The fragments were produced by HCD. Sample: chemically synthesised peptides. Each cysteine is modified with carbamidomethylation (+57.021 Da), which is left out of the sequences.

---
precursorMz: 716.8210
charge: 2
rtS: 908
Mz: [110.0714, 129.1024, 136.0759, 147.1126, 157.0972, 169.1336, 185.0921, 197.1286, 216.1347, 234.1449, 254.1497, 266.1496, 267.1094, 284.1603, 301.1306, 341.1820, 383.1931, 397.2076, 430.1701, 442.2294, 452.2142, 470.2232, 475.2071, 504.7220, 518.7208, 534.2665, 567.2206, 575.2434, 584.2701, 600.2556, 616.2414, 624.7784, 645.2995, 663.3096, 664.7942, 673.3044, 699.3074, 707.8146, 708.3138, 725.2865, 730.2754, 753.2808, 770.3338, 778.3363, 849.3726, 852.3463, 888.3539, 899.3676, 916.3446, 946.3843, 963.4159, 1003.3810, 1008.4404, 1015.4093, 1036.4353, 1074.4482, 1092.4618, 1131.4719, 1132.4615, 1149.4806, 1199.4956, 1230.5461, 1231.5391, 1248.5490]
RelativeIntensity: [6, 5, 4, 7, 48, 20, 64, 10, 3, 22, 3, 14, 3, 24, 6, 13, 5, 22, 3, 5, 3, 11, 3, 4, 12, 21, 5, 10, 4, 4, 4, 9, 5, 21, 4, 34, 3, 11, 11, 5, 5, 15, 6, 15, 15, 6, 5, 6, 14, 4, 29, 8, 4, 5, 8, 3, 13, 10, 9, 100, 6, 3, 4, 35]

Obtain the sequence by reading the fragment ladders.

The precursor at m/z 716.8210, charge 2+, has a neutral mass of 1431.627 Da.

y ions in order from the C-terminus, measured from water plus a proton (19.018):
y1 147.1126: +128.0948 = K
y2 234.1449: +87.0323 = S
y3 397.2076: +163.0627 = Y
y4 534.2665: +137.0589 = H
y5 663.3096: +129.0431 = E
y6 778.3363: +115.0267 = D
y7 849.3726: +71.0363 = A
y8 963.4159: +114.0433 = N
y9 1092.4618: +129.0459 = E
y10 1149.4806: +57.0188 = G
y11 1248.5490: +99.0684 = V
Gap from the last y ion to MH+: 184.09 = maybe P + S; order not shown

The b ladder begins at 1.007 (a proton) and is read from the N-terminus:
b2 185.0921: +184.0848 = maybe P + S; order not shown
b3 284.1603: +99.0682 = V
b4 341.1820: +57.0217 = G
b5 470.2232: +129.0412 = E
b6 584.2701: +114.0469 = N
b(n) 770.3338: +186.0637 = maybe W, or A + D, or E + G; order not shown
b(n) 899.3676: +129.0338 = E
b(n) 1036.4353: +137.0677 = H
b(n) 1199.4956: +163.0603 = Y
(MH+ - H2O) less the final b ion: 215.13 = maybe K + S; order not shown

Putting the steps together: [gap 184.0848]VGENADEHYSK. This is not a full sequence.

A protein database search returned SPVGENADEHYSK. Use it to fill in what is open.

184.0848 = SP (calculated 184.085)
Calculated mass 1431.627 Da; observed 1431.627 Da.

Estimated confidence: 0.99
Matched peaks:
y1 +K	147.1126
y2 +S	234.1449
y3 +Y	397.2076
y4 +H	534.2665
y5 +E	663.3096
y6 +D	778.3363
y7 +A	849.3726
y8 +N	963.4159
y9 +E	1092.4618
y10 +G	1149.4806
y10^2+	575.2434
y11 +V	1248.5490
y11^2+	624.7784
y12^2+ +P	673.3044
b2 +SP	185.0921
b3 +V	284.1603
b4 +G	341.1820
b5 +E	470.2232
b6 +N	584.2701
b8 +AD	770.3338
b9 +E	899.3676
b10 +H	1036.4353
b10^2+	518.7208
b11 +Y	1199.4956
b11^2+	600.2556
y1-H2O	129.1024
y2-H2O	216.1347
y5-H2O	645.2995
y8-NH3	946.3843
y9-H2O	1074.4482
y10-H2O	1131.4719
y10-NH3	1132.4615
y11-H2O	1230.5461
y12-NH3^2+	664.7942
b3-H2O	266.1496
b5-H2O	452.2142
a2	157.0972
a5	442.2294
a10	1008.4404
precursor-H2O^2+	707.8146
precursor-NH3^2+	708.3138
internal PV-CO	169.1336
internal PV	197.1286
internal PVG	254.1497
internal EH	267.1094
internal HY	301.1306
internal PVGE	383.1931
internal EHY	430.1701
immonium H	110.0714
immonium Y	136.0759
y11-H2O 13C	1231.5391